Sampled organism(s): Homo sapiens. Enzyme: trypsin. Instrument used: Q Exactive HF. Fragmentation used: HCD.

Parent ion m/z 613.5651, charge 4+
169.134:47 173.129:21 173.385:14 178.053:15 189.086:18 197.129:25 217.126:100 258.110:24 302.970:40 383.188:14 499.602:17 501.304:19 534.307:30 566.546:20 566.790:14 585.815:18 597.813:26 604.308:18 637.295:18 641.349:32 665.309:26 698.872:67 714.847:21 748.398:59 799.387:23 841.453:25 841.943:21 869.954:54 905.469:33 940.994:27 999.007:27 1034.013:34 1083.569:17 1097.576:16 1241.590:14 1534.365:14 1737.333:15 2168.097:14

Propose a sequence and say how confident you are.
TSPVADAAGWVDVDKETLQHRR [high, 99%]

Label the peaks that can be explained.
189.086: b2 | 258.110: internal-ADA | 534.307: y8++ | 566.546: y20++++ | 641.349: y10++ | 698.872: y11++ | 748.398: y12++ | 841.453: y13++ | 869.954: y14++ | 905.469: y15++ | 940.994: y16++ | 1034.013: y18++ | 1083.569: y19++